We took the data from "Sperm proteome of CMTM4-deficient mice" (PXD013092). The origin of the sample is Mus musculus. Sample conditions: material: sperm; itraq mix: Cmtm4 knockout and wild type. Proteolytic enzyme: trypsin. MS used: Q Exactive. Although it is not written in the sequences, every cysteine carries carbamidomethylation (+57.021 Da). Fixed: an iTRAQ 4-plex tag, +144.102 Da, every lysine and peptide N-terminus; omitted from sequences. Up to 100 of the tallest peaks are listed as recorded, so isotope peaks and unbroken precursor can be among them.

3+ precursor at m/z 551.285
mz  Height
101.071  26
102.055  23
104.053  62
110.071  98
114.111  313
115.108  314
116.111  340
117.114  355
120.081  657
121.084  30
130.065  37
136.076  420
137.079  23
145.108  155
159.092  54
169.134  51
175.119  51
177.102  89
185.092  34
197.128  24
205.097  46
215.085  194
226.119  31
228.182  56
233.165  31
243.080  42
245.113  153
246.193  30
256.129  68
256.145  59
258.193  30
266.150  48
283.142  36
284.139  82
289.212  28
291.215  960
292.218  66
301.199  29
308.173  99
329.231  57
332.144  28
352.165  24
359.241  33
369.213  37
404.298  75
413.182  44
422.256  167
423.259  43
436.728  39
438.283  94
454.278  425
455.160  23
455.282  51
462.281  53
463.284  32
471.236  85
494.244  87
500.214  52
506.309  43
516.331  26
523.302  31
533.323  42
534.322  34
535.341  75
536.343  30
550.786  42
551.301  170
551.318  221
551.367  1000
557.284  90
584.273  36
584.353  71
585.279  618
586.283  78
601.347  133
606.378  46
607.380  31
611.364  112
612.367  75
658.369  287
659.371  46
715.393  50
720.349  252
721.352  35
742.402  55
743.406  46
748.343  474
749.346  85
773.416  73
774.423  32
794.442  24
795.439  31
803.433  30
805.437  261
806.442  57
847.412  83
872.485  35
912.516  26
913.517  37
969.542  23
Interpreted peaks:
291.215 y1
454.278 y2
601.347 y3
658.369 y4
805.437 y5
308.173 b1
471.236 b2
585.279 b3
748.343 b4
847.412 b5
557.284 a3
720.349 a4
177.102 int(FG-28)
205.097 int(FG)
352.165 int(FGF)
120.081 imm(F)
136.076 imm(Y)
145.108 cleaved tag
114.111 reporter ion
115.108 reporter ion
116.111 reporter ion
117.114 reporter ion
121.084 imm(F) iso1
137.079 imm(Y) iso1
292.218 y1 iso1
455.282 y2 iso1
586.283 b3 iso1
659.371 y4 iso1
721.352 a4 iso1
749.346 b4 iso1
806.442 y5 iso1
First choice: YYNYVFGFYK (0.99)
Chemical formula: C79[13C]6H110N14[15N]2O18
Theoretical neutral mass: 1650.8326 Da
Cleavages seen: 9 of 9
Taxon: Mus musculus
Observed mass: 1650.833 Da